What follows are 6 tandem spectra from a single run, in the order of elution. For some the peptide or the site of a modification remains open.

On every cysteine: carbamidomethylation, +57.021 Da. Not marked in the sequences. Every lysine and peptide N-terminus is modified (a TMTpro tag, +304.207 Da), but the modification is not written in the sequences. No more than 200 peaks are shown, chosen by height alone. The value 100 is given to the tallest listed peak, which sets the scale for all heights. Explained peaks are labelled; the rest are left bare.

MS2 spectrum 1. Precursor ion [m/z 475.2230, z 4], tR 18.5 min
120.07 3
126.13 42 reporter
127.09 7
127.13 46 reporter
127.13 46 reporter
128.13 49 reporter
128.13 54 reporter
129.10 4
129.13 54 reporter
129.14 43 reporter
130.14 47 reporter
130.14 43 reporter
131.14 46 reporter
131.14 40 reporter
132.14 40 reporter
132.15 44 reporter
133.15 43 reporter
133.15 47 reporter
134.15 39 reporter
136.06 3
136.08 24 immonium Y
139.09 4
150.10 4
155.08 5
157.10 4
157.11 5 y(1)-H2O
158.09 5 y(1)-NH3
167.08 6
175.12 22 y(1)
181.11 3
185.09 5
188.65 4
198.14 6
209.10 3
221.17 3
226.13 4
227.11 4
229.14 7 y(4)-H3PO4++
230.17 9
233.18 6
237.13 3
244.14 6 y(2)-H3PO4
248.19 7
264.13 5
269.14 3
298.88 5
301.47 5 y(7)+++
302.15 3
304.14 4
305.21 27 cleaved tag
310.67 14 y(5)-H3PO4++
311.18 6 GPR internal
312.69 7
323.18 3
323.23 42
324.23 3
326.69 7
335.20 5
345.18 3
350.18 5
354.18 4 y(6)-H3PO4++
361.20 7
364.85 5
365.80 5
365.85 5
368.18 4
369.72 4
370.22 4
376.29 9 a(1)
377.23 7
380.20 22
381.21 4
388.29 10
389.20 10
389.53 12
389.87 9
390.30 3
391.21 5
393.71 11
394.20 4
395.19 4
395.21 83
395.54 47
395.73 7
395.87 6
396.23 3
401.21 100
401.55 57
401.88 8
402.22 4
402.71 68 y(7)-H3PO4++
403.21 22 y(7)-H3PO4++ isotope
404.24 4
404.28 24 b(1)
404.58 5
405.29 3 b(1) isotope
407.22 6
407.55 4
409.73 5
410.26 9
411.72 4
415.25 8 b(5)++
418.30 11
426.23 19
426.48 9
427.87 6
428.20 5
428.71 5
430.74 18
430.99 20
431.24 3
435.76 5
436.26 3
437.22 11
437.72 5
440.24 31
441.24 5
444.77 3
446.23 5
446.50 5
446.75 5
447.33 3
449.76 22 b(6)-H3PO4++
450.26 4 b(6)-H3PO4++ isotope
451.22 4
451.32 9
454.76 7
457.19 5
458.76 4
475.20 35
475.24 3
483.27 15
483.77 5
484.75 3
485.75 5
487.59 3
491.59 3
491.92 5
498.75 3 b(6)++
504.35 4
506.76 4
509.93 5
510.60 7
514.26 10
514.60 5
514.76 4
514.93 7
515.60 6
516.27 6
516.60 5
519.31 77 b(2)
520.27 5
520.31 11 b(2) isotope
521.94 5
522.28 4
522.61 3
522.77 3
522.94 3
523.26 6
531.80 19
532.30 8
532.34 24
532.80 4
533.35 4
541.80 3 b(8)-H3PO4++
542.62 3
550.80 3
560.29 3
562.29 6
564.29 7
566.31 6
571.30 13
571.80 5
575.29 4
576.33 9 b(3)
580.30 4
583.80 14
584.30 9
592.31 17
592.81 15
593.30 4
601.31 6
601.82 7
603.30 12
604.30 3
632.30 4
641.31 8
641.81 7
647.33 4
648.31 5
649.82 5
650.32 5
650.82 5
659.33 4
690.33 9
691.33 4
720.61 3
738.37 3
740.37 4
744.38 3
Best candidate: VDGPRS[Phospho]PSYGRS[Phospho]R
How sure: high, 95%
Could also be: none close
Modifications: phosphorylation on S6 and phosphorylation on S12; Precursor error: +3.1 ppm; Intensity explained: 46%; Precursor neutral mass: 1896.863 Da

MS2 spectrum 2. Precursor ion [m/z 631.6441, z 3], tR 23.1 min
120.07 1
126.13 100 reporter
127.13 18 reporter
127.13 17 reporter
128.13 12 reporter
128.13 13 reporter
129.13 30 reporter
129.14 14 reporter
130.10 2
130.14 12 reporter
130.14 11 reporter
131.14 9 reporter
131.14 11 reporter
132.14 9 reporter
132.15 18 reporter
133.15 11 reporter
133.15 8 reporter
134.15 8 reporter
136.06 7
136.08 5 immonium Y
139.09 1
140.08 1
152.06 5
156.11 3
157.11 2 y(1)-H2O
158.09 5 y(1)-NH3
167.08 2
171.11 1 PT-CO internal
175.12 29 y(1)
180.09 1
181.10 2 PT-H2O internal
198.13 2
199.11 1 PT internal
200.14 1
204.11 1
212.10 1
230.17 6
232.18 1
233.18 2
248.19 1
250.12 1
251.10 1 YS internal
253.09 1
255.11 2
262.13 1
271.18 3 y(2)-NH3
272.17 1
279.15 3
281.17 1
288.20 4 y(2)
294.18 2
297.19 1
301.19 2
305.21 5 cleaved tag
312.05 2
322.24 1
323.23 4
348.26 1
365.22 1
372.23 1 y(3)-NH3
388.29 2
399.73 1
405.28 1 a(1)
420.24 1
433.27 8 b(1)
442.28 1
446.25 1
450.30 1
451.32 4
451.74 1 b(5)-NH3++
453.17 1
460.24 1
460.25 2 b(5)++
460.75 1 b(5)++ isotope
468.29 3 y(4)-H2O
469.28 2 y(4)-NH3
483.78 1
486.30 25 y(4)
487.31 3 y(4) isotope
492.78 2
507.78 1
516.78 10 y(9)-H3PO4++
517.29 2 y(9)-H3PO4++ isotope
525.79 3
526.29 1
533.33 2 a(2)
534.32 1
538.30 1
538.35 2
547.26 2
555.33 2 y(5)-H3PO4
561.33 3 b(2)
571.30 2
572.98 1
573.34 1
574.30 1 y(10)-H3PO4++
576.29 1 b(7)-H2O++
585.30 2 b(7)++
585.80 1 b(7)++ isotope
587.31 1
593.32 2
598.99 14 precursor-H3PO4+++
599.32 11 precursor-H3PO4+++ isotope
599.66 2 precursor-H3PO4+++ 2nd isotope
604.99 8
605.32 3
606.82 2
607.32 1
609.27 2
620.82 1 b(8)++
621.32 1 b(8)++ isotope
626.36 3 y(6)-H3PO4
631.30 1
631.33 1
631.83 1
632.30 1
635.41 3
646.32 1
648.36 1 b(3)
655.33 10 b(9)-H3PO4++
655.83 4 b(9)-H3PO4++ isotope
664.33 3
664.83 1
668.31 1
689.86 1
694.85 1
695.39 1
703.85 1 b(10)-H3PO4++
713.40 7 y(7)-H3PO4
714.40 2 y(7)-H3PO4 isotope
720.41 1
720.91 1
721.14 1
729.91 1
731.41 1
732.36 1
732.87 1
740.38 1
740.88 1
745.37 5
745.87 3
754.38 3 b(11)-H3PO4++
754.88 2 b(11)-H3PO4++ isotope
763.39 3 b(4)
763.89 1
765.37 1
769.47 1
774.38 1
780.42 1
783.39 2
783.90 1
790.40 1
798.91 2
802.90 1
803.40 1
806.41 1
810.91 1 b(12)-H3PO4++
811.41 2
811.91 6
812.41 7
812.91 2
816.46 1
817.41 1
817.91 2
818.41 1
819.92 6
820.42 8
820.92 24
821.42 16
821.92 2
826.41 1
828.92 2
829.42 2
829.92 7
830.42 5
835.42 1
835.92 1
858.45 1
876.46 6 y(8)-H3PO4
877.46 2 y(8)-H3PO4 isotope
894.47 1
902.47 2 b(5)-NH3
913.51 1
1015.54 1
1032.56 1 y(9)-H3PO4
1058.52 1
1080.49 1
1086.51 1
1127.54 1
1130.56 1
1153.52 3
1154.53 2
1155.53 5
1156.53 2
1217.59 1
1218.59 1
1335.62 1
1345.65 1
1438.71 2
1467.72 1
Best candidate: QQSDRYSAS[Phospho]PTLR
How sure: very high, 99%
Could also be: none close
Modifications: phosphorylation on S9; Precursor error: -0.5 ppm; Intensity explained: 65%; Precursor neutral mass: 1891.910 Da

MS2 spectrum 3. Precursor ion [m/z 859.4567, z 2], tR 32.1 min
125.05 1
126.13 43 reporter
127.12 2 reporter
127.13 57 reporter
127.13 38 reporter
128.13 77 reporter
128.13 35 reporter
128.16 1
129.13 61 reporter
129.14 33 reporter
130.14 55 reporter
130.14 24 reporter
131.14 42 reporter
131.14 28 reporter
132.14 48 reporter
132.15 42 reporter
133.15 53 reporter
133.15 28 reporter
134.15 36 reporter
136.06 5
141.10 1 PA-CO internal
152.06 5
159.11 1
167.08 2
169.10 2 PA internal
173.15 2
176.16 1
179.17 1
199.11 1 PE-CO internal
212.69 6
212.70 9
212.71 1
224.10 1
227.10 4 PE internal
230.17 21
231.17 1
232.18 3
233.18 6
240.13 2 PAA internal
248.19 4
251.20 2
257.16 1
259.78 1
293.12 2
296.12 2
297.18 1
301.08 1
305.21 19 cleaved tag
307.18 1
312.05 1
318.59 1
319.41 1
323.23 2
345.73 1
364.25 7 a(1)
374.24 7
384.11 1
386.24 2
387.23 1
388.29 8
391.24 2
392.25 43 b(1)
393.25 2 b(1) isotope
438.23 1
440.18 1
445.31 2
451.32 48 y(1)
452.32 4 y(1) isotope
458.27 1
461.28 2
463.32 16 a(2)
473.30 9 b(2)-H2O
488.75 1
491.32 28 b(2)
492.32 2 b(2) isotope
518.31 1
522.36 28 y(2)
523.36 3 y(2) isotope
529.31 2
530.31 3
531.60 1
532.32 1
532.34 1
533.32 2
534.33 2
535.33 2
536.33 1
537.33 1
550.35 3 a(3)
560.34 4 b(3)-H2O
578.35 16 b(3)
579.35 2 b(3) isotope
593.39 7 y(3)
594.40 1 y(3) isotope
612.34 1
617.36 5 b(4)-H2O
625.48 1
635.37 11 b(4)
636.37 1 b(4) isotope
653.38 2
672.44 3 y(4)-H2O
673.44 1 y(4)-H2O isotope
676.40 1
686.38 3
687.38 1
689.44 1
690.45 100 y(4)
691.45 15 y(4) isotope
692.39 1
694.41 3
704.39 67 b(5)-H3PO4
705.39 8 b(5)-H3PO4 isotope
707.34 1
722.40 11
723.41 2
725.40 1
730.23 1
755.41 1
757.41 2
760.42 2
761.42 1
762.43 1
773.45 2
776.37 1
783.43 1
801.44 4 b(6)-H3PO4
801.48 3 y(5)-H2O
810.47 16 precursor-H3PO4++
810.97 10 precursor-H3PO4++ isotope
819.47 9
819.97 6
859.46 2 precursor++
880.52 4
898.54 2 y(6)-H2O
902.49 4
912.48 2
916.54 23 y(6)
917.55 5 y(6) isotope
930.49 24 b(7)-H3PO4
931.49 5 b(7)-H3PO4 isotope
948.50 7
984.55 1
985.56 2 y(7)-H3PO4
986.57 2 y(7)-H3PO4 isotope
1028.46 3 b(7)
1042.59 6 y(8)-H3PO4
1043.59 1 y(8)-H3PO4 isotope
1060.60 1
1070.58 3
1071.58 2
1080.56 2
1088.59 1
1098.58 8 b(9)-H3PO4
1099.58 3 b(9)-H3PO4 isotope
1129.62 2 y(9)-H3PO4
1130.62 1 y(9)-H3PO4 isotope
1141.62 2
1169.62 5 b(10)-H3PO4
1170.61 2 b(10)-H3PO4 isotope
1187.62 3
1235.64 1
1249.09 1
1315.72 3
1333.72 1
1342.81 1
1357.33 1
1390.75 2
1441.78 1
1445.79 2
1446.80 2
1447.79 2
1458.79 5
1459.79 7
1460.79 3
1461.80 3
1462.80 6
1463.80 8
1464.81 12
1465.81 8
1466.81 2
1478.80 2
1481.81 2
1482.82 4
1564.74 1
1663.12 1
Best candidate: SVSGS[Phospho]PEPAAK
How sure: very high, 99%
Could also be: none close
Modifications: phosphorylation on S5; Precursor error: +2.6 ppm; Intensity explained: 81%; Precursor neutral mass: 1716.899 Da

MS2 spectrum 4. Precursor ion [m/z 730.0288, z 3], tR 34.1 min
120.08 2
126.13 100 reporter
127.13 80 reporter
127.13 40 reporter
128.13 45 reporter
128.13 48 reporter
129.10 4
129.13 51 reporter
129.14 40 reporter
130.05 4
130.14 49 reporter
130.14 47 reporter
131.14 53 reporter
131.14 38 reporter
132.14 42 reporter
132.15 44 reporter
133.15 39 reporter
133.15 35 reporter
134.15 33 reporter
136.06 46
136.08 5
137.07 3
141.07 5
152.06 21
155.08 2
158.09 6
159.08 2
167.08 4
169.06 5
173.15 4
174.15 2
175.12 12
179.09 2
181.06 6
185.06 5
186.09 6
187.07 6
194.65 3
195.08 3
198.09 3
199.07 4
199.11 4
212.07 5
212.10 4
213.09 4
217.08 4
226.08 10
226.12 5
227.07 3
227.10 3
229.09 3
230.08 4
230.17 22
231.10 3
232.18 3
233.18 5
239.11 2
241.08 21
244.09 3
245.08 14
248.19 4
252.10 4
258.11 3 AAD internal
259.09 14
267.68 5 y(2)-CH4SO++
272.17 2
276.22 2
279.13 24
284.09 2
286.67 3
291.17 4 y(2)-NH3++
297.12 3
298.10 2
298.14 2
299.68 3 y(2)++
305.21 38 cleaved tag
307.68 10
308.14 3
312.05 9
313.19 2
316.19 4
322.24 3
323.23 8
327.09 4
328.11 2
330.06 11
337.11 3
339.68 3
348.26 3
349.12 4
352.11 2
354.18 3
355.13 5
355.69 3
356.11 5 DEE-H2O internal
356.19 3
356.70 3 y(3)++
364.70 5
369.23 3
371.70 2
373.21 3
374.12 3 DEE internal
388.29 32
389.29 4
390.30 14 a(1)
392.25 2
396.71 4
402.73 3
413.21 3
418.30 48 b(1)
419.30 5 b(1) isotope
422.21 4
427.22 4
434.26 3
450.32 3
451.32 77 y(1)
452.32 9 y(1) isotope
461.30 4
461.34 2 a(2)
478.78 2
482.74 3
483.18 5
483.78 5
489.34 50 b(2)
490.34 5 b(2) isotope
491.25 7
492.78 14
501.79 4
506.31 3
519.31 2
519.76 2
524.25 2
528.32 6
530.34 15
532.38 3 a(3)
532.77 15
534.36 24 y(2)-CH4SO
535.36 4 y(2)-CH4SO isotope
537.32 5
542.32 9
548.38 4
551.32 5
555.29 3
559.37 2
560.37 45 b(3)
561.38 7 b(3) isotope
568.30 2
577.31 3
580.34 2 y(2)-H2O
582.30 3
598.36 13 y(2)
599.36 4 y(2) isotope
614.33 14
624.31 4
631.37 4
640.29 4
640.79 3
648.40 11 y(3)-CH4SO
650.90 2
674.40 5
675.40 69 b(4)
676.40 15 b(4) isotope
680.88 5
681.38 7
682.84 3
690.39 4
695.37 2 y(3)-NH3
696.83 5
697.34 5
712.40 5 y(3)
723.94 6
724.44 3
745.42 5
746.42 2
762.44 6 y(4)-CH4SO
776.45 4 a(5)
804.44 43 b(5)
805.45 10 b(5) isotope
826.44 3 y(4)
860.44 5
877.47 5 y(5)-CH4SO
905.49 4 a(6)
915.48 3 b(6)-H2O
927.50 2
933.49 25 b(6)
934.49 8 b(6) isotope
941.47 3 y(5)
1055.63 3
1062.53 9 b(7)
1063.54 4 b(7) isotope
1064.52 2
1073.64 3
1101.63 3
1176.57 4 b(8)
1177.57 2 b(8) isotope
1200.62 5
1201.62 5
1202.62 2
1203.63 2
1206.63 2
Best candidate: LAADEEENADNNM[Oxidation]K
How sure: very high, 99%
Could also be: none close
Modifications: oxidation on M13; Precursor error: +1.6 ppm; Intensity explained: 65%; Precursor neutral mass: 2187.065 Da

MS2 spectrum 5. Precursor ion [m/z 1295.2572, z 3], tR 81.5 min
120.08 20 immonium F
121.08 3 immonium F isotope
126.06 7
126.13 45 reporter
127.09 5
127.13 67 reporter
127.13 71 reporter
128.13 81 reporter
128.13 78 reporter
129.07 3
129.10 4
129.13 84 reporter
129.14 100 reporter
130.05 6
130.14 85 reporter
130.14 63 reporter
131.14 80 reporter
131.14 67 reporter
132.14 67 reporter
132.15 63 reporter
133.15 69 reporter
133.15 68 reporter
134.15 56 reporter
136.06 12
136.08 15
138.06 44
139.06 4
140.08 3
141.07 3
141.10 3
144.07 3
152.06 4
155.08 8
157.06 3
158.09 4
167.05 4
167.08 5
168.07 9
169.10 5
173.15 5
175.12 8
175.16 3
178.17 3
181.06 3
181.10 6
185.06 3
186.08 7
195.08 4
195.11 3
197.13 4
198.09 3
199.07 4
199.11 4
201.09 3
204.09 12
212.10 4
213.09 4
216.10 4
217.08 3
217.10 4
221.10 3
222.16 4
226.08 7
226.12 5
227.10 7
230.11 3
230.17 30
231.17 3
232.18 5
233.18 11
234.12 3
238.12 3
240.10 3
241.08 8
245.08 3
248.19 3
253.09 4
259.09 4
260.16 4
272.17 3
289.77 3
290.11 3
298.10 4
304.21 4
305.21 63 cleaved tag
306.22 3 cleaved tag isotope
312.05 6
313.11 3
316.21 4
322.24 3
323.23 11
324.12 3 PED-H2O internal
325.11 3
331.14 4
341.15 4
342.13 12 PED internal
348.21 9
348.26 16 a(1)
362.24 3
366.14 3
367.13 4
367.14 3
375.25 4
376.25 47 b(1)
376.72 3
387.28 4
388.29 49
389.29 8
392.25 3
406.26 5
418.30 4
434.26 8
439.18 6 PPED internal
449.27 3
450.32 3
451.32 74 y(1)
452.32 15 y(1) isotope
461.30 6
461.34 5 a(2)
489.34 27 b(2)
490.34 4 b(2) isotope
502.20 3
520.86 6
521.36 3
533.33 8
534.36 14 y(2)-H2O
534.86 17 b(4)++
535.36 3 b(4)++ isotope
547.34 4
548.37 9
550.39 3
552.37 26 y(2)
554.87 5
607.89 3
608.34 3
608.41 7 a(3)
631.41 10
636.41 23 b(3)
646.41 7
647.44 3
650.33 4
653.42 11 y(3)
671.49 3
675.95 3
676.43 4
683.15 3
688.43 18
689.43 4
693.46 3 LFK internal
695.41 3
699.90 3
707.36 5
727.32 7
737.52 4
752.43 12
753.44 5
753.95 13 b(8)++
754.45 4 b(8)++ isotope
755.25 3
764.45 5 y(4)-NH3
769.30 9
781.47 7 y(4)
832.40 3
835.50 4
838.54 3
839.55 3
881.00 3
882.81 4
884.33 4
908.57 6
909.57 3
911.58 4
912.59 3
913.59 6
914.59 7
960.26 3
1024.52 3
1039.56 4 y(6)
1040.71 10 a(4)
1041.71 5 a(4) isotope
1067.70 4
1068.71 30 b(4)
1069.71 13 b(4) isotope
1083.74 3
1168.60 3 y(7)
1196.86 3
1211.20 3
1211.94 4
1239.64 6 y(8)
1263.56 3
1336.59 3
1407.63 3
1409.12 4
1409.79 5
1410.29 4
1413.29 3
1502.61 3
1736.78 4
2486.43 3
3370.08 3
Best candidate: ALFKPPEDSQDDES[Phospho]DS[Phospho]DAEEEQTTK
How sure: very low, 35%
Could also be: ALFKPPEDS[Phospho]QDDES[Phospho]DSDAEEEQTTK (very low, 25%); ALFKPPEDS[Phospho]QDDESDS[Phospho]DAEEEQTTK (very low, 25%)
Same sequence; the site is what is uncertain.
Precursor neutral mass: 3882.750 Da

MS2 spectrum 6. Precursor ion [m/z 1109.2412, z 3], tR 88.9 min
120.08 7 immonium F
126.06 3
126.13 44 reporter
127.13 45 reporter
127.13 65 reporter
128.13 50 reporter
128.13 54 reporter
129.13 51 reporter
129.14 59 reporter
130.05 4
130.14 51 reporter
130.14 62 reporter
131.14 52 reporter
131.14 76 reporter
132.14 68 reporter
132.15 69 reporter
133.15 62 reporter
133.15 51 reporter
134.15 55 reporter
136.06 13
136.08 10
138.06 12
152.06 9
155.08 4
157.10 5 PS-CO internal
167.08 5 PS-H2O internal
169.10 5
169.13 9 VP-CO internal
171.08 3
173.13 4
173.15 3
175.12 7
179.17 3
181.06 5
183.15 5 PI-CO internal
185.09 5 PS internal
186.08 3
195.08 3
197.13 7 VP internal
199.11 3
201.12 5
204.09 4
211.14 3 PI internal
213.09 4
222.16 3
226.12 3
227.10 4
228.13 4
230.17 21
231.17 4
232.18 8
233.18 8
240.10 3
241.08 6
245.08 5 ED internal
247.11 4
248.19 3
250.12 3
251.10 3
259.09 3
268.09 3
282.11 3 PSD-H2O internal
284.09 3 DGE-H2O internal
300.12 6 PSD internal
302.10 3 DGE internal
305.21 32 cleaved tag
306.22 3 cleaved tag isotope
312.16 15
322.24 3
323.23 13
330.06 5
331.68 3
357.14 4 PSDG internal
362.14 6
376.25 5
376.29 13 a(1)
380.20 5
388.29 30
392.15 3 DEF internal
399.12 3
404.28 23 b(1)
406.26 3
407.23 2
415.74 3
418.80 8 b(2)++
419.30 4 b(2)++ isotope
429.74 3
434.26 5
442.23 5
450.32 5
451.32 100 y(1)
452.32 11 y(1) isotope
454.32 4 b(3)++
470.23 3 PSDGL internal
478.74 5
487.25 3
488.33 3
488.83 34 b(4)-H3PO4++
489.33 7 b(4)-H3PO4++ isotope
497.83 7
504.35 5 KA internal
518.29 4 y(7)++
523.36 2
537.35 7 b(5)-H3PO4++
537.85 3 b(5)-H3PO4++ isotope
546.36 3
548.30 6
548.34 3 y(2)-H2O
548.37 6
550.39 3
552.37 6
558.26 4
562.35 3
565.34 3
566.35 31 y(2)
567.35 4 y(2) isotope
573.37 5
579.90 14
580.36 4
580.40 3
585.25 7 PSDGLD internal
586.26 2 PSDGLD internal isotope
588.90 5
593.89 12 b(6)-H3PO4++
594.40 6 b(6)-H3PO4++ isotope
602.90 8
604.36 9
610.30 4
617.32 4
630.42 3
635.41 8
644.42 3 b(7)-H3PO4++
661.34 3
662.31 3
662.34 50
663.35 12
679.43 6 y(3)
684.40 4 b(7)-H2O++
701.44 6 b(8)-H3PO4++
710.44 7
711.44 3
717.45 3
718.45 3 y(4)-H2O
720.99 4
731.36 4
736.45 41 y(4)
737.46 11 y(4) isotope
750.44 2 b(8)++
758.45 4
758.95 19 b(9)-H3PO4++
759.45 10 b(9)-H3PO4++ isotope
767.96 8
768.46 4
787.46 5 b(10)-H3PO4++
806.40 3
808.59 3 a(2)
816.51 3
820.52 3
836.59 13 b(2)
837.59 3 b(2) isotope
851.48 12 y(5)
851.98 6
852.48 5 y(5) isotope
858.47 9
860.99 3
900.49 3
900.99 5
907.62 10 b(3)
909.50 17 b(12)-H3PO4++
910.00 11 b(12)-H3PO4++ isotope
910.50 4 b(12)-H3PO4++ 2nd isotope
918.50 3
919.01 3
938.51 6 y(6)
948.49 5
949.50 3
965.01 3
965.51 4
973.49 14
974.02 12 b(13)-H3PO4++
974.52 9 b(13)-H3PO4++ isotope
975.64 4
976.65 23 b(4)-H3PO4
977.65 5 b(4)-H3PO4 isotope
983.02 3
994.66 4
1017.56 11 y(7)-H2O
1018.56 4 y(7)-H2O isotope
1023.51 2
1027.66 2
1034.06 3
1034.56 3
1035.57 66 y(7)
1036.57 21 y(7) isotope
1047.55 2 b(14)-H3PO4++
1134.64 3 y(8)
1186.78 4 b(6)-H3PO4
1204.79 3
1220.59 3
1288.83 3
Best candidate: VKAS[Phospho]PITNDGEDEFVPSDGLDK
How sure: very high, 98%
Could also be: none close
Modifications: phosphorylation on S4; Precursor error: +2.1 ppm; Intensity explained: 73%; Precursor neutral mass: 3324.702 Da

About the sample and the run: Organism: Mus musculus. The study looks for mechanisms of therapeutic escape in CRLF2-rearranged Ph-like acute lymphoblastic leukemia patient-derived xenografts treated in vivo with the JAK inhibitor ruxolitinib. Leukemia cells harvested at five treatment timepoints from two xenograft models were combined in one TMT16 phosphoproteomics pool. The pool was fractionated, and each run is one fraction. Cells were lysed, digested, desalted and labelled with TMT16, then pooled. The pool was separated by high-pH HPLC into 40 fractions concatenated to 20. Phosphopeptides were enriched with TiO2 and analysed on a Q Exactive HF. The sample: run type: fraction series; material: leukemia cells from xenograft; health: CRLF2-rearranged Ph-like B-cell acute lymphoblastic leukemia; treatment: ruxolitinib in vivo; extract: TiO2 phosphopeptide enrichment; mixed channels: ruxolitinib 0, 3, 7, 28, 56 days in two xenograft models; fraction: 3. Proteolytic enzyme: trypsin. Recorded with HCD fragmentation (instrument: Q Exactive HF).